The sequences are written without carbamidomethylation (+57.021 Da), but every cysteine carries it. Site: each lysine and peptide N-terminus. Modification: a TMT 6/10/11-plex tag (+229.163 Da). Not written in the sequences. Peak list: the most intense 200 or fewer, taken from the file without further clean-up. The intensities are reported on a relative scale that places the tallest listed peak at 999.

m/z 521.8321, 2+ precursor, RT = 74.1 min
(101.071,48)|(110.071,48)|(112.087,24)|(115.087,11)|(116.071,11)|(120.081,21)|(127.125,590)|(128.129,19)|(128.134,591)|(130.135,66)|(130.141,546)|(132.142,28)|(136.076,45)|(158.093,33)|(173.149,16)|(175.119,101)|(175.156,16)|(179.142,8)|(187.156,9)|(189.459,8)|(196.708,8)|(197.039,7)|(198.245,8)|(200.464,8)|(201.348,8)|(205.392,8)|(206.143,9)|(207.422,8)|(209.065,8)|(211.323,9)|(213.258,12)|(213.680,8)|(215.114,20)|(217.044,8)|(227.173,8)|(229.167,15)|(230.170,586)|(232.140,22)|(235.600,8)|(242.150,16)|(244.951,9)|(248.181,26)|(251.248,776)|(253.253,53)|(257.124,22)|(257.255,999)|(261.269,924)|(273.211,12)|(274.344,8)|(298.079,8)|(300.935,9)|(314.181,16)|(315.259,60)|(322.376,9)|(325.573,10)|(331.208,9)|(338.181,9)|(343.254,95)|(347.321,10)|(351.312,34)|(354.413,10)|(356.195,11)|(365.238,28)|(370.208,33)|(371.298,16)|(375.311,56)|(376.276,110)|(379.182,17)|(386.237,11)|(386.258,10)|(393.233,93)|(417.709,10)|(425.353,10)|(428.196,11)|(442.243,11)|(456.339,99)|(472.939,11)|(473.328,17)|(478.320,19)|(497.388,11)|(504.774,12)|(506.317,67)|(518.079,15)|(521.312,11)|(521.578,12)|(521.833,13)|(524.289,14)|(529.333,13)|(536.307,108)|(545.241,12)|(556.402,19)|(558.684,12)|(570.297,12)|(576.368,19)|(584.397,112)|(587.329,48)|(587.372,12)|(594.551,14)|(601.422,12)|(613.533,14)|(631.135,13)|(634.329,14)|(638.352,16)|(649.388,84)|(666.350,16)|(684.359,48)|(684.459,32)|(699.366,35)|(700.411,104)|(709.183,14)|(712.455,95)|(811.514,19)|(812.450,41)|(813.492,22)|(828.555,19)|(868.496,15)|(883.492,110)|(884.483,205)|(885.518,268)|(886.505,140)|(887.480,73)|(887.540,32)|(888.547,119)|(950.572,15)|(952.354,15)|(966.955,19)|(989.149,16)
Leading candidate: IIQQVGR (probable)
Monoisotopic mass: 1041.6498 Da; Backbone bonds with an ion: 6 of 6; Observed mass: 1041.650 Da
Fragment ions: 128.134 is tag reporter | 127.125 is tag reporter | 230.170 is tag ion | 130.141 is tag reporter | 584.397 is b3 | 700.411 is y6 | 175.119 is y1 | 456.339 is b2 | 712.455 is b4 | 343.254 is b1 | 130.135 is tag reporter | 315.259 is a1 | 101.071 is imm(Q) | 587.329 is y5 | 158.093 is y1-NH3 | 684.459 is a4 | 112.087 is imm(R-NH3) | 232.140 is y2 | 215.114 is y2-NH3 | 556.402 is a3 | 128.129 is tag reporter | 314.181 is y3-NH3 | 521.833 is precursor²⁺ | 570.297 is y5-NH3 | 442.243 is y4-NH3 | 331.208 is y3

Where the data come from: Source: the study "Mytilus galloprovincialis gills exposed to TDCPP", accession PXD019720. The biological material was derived from Mytilus galloprovincialis. Peptides were produced with trypsin as the protease. Instrument for these spectra: LTQ Orbitrap Elite.